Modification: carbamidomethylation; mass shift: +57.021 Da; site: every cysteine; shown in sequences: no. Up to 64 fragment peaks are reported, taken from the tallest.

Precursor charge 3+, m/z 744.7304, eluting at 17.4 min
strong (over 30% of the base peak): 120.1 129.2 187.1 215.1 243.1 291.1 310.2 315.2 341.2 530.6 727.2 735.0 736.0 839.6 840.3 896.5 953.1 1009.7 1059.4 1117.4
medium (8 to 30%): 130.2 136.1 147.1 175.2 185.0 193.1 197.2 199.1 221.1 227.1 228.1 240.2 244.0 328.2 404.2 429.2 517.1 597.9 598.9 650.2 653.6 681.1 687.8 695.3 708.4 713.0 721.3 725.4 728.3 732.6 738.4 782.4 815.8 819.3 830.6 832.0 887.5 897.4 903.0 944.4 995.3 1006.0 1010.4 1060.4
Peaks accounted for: 147.1 [y1 +K] | 315.2 [y3 +PA] | 653.6 [y12^2] | 725.4 [y14^2 +SG] | 782.4 [y15^2 +N] | 840.3 [y16^2 +D] | 896.5 [y17^2 +I] | 953.1 [y18^2 +L] | 1009.7 [y19^2 +L] | 215.1 [b2 +IT] | 328.2 [b3 +L] | 129.2 [y1-18] | 197.2 [b2-18] | 310.2 [b3-18] | 187.1 [a2]
Best match: ITLLIDNSGDVNSRPNHAPAK, almost certain
Error: +1.6 ppm; Explained intensity: 31%; Cleavages seen: 9 of 20; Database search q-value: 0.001; Source protein: Protein Tube (tub, P22812); Location: 323-343; Neutral mass: 2231.169 Da; Order not fixed by the main ion series: I1-T2, S8-G9, D10-A18, P19-A20

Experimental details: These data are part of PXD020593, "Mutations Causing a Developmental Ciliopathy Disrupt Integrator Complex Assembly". Organisms in this study: Drosophila melanogaster and Homo sapiens. Conditions of this sample: strain: S2. Proteolysis: trypsin. The instrument used was Orbitrap Fusion. MS2 resolution: low (0.5 m/z tolerance).